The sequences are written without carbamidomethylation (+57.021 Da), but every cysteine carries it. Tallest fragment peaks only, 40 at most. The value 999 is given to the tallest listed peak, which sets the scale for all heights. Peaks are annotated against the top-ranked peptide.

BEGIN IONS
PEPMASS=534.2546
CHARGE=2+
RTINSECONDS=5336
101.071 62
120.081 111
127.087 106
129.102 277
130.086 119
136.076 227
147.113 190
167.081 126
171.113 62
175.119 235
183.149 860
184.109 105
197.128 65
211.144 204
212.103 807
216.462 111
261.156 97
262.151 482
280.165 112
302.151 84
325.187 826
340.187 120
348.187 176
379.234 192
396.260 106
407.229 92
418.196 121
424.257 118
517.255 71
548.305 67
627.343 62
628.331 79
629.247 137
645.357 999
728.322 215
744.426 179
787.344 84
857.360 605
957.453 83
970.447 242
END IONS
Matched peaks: y1 (175.119); y4 (629.247); y5 (728.322); y6 (857.360); y7 (970.447); b2 (211.144); b3 (340.187); a2 (183.149); imm(Y) (136.076)
Best candidate: PIEVCMYR
Probability correct: 0.99
Competing matches: none
Chemical formula: C46H74N12O13S2; Calculated monoisotopic mass: 1066.4940 Da; Mass error: +0.6 ppm; Intensity explained: 32%; From protein: Fibroblast growth factor 12 (FGF12, P61328); Residues: 202-209; Neutral mass: 1066.495 Da

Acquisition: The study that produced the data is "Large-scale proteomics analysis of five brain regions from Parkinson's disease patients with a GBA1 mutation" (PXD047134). The sample under study is from Homo sapiens. Recorded for this sample: material: brain tissue; clinical group: control. The peptides come from proteins digested with trypsin. Run on Q Exactive HF, fragmented with HCD.